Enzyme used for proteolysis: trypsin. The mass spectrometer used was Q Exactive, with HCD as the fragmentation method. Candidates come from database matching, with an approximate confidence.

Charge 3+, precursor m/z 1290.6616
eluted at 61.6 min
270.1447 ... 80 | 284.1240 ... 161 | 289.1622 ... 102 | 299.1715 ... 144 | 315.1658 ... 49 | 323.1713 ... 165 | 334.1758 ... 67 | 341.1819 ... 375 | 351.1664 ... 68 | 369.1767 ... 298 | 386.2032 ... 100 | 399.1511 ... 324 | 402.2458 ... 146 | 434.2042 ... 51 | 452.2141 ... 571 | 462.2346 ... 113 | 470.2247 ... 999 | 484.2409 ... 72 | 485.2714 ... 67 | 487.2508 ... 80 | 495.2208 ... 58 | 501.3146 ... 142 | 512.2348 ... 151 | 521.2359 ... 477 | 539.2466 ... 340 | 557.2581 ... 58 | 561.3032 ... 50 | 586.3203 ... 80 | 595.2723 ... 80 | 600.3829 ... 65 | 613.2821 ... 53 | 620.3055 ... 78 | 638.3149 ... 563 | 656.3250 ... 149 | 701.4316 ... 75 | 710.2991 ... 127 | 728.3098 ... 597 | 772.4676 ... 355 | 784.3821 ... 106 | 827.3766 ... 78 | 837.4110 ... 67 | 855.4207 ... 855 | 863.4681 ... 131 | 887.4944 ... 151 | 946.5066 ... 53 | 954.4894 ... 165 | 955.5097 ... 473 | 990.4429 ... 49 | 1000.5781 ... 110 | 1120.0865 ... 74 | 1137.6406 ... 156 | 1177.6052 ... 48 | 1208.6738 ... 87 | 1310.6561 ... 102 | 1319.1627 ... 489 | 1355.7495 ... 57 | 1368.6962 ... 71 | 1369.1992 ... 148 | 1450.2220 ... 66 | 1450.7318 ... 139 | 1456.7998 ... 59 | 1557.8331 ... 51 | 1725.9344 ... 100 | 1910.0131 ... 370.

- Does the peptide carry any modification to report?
  None.

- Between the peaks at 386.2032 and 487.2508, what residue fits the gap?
  Peak-to-peak difference 101.0476; matches threonine (T), residue mass 101.0477.

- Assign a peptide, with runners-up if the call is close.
  QGSITSVQAVYVPADDLTDPSPATTFAHLDATVVLNR
P(correct): 99%

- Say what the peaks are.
  270.1447: internal-PAT
284.1240: internal-PAD
289.1622: y2+
299.1715: internal-VQA
315.1658: internal-SVQ
334.1758: internal-AVY
369.1767: b4-NH3+
386.2032: b4+
399.1511: internal-PADD
402.2458: y3+
462.2346: internal-QAVY
470.2247: b5-NH3+
487.2508: b5+
501.3146: y4+
512.2348: internal-PADDL
557.2581: b6-NH3+
600.3829: y5+
613.2821: internal-PADDLT
656.3250: b7-NH3+
701.4316: y6+
772.4676: y7+
784.3821: b8-NH3+
855.4207: b9-NH3+
863.4681: y16++
887.4944: y8+
946.5066: y18-H2O++
954.4894: b10-NH3+
955.5097: y18++
1000.5781: y9+
1120.0865: y21++
1137.6406: y10+
1177.6052: y22++
1208.6738: y11+
1310.6561: y25-NH3++
1319.1627: y25++
1355.7495: y12+
1368.6962: y26++
1369.1992: y26++ iso1
1450.2220: y27++
1450.7318: y27++ iso1
1456.7998: y13+
1557.8331: y14+
1725.9344: y16+
1910.0131: y18+

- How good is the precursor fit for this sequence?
  +3.8 ppm, based on a calculated m/z of 1290.6567.

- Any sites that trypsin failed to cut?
  No.